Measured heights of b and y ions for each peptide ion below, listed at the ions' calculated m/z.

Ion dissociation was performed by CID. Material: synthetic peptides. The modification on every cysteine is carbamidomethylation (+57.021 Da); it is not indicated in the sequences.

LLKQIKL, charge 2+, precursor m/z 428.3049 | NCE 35
132.102 / 7.0 "y1"
227.175 / 29.0 "b2"
242.168 / 7.0 "b4++"
260.197 / 16.0 "y2"
298.710 / 3.0 "b5++"
315.221 / 34.0 "y5++"
355.270 / 6.0 "b3"
362.758 / 82.0 "b6++"
371.763 / 89.0 "y6++"
373.281 / 7.0 "y3"
483.329 / 17.0 "b4"
501.340 / 15.0 "y4"
596.413 / 46.0 "b5"
629.434 / 100.0 "y5"
724.508 / 26.0 "b6"
742.519 / 17.0 "y6"

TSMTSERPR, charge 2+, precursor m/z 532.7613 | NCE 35
175.119 / 11.5 "y1"
189.087 / 3.8 "b2"
272.172 / 38.5 "y2"
373.201 / 15.4 "y6++"
397.179 / 11.5 "b7++"
421.175 / 7.7 "b4"
428.273 / 50.0 "y3"
438.721 / 19.2 "y7++"
445.705 / 3.8 "b8++"
482.237 / 19.2 "y8++"
508.207 / 100.0 "b5"
557.315 / 7.7 "y4"
637.250 / 3.8 "b6"
644.347 / 7.7 "y5"
745.395 / 7.7 "y6"
793.351 / 19.2 "b7"
890.404 / 7.7 "b8"

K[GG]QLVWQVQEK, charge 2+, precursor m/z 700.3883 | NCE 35
276.155 / 6.0 "y2"
371.204 / 18.0 "b2"
404.214 / 13.0 "y3"
409.214 / 3.0 "y6++"
449.251 / 3.0 "b6++"
458.748 / 1.0 "y7++"
484.288 / 28.0 "b3"
498.785 / 2.0 "b7++"
503.282 / 21.0 "y4"
562.814 / 2.0 "b8++"
579.319 / 3.0 "y9++"
583.356 / 52.0 "b4"
627.336 / 3.0 "b9++"
631.341 / 26.0 "y5"
769.436 / 21.0 "b5"
817.420 / 100.0 "y6"
897.494 / 13.0 "b6"
916.489 / 53.0 "y7"
996.562 / 19.0 "b7"
1029.573 / 80.0 "y8"
1124.621 / 13.0 "b8"
1157.631 / 5.0 "y9"
1253.664 / 9.0 "b9"

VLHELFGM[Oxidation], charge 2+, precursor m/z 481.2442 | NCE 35
166.053 / 30.0 "y1"
213.160 / 2.0 "b2"
223.075 / 66.0 "y2"
350.219 / 15.0 "b3"
370.143 / 62.0 "y3"
375.168 / 2.0 "y6++"
398.721 / 2.0 "b7++"
431.710 / 2.0 "y7++"
592.345 / 70.0 "b5"
612.270 / 5.0 "y5"
739.414 / 100.0 "b6"
749.329 / 9.0 "y6"
796.435 / 57.0 "b7"
862.413 / 2.0 "y7"

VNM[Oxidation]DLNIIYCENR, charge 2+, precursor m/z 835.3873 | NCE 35
289.162 / 5.0 "y2"
361.154 / 2.0 "b3"
418.204 / 6.0 "y3"
476.181 / 4.0 "b4"
578.235 / 45.0 "y4"
589.265 / 9.0 "b5"
703.308 / 9.0 "b6"
728.832 / 17.0 "y11++"
741.298 / 100.0 "y5"
785.853 / 9.0 "y12++"
816.392 / 30.0 "b7"
854.383 / 81.0 "y6"
929.476 / 32.0 "b8"
967.467 / 21.0 "y7"
1081.510 / 38.0 "y8"
1092.539 / 18.0 "b9"
1194.594 / 10.0 "y9"
1252.570 / 4.0 "b10"
1309.620 / 11.0 "y10"
1381.613 / 5.0 "b11"
1456.656 / 2.0 "y11"
1495.656 / 3.0 "b12"

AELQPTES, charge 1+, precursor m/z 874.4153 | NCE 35
314.171 / 2.0 "b3"
433.193 / 100.0 "y4"
442.230 / 6.0 "b4"
539.282 / 2.0 "b5"
561.251 / 7.0 "y5"
640.330 / 6.0 "b6"
674.336 / 8.0 "y6"
769.373 / 66.0 "b7"